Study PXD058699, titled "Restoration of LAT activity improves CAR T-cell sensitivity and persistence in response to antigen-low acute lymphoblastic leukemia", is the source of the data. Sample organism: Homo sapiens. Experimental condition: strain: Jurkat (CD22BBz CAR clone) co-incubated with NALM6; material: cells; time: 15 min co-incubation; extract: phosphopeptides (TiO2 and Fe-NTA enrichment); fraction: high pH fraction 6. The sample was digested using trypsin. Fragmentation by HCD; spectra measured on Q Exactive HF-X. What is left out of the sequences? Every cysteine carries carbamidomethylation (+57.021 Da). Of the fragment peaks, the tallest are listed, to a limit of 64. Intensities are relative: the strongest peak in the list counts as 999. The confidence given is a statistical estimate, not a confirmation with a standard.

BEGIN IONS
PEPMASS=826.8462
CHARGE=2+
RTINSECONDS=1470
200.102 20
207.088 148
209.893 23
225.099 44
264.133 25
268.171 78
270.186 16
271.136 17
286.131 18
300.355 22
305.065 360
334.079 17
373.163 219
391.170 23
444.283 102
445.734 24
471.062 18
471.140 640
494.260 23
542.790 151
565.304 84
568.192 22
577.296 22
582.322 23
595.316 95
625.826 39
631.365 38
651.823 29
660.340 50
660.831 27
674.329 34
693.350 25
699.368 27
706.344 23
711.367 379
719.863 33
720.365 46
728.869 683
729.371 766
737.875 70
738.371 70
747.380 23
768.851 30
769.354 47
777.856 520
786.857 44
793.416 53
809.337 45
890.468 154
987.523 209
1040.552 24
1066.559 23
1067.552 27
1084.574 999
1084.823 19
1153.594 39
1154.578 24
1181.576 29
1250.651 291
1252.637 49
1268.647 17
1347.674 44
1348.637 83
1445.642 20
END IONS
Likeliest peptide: HS(ph)PS(ph)PPPPTPTESR(+6)
Est. probability: 0.99
PTMs: phosphorylation on S2, phosphorylation on S4 and a heavy SILAC label on R14
Chemical formula: C58[13C]6H101N19O28P2
Calculated mass: 1651.6740 Da
Intensity explained: 54%
Backbone bonds with an ion: 7 of 13
Residues whose order the peaks leave open: H1-S2, P3-S4, P8-T9, P10-E12, S13-R14
Assigned peaks: 268.171 [y2], 595.316 [y5], 793.416 [y7], 890.468 [y8], 445.734 [y8 2+], 987.523 [y9], 494.260 [y9 2+], 1084.574 [y10], 542.790 [y10 2+], 1348.637 [y12], 305.065 [b2], 1066.559 [y10-H2O], 1067.552 [y10-NH3], 1153.594 [y11-H3PO4], 1250.651 [y12-H3PO4], 625.826 [y12-H3PO4 2+], 207.088 [b2-H3PO4], 471.140 [b4-H3PO4], 568.192 [b5-H3PO4], 777.856 [precursor-H3PO4 2+]